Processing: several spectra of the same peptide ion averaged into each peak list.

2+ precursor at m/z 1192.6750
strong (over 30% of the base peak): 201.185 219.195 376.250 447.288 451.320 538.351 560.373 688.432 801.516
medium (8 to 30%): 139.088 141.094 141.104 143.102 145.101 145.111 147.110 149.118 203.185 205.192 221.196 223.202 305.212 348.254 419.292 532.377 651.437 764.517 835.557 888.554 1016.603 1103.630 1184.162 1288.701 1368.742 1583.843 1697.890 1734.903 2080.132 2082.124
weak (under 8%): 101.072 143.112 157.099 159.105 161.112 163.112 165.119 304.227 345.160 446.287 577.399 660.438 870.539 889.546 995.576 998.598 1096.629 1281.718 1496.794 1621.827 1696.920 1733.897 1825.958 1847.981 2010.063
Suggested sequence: (itraq8)-AALQISQSGQTC(cam)ALLSK(itraq8) 99%
Molecular formula: C88[13C]14H178N28[15N]2O32S; Bond coverage: 15 of 16; Organism: Escherichia coli
Peaks accounted for: y1 at 451.320, y2 at 538.351, y3 at 651.437, y4 at 764.517, y5 at 835.557, y6 at 995.576, y7 at 1096.629, y9 at 1281.718, y10 at 1368.742, y11 at 1496.794, y12 at 1583.843, y13 at 1696.920, b1 at 376.250, b2 at 447.288, b3 at 560.373, b4 at 688.432, b5 at 801.516, b6 at 888.554, b7 at 1016.603, b8 at 1103.630, b10 at 1288.701, b14 at 1733.897, b6-H2O at 870.539, b7-H2O at 998.598, a1 at 348.254, a2 at 419.292, a3 at 532.377, a4 at 660.438, prec-NH3++ at 1184.162, int(C(cam)AL) at 345.160, imm Q at 101.072, whole tag at 305.212, b6 isotope at 889.546

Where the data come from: The sample comes from Escherichia coli. Fragmentation was carried out by HCD.